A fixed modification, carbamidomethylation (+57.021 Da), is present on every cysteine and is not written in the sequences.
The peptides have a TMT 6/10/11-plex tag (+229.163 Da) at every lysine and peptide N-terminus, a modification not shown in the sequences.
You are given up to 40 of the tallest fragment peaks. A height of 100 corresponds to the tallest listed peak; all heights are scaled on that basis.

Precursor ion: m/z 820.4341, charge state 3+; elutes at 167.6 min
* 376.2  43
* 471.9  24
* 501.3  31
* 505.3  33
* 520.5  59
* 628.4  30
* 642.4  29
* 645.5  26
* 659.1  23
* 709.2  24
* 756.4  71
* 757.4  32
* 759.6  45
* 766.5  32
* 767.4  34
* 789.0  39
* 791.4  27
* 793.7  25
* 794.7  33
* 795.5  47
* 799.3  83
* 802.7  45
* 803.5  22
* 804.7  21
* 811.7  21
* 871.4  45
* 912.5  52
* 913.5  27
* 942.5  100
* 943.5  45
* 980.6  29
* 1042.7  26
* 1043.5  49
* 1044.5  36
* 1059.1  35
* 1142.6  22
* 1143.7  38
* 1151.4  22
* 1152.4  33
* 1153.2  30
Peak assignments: 376.2 (y1), 505.3 (y2), 642.4 (y3), 912.5 (y6), 1043.5 (y7), 1142.6 (y8), 645.5 (y9^2), 759.6 (y11^2), 1059.1 (y18^2), 501.3 (b3), 871.4 (b7), 942.5 (b8), 471.9 (b8^2), 520.5 (b9^2), 659.1 (b11^2), 709.2 (b12^2), 802.7 (b14^2), 1042.7 (b18^2), 756.4 (y4 or b6), 913.5 (y6+i), 943.5 (b8+i), 1044.5 (y7+i)
Call: ISAPSADAPMFVMGVNHEK - near certain
Molecular formula: C103[13C]8H177N25[15N]2O31S2 | Calculated mass: 2458.2754 Da | Precursor error: +2.0 ppm | Explained intensity: 60% | Bond coverage: 13 of 18 | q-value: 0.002 | Termini: one end was not made by the enzyme | Residues the ladder does not order: S2-A3, P4-D7, V15-N16

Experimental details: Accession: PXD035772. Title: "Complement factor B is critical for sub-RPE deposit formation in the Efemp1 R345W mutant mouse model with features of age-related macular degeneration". The analysed material came from Mus musculus. The proteins were cleaved with trypsin. Spectra were acquired by CID fragmentation; the instrument was Orbitrap Fusion Lumos. Fragment m/z values are accurate only to about 0.5.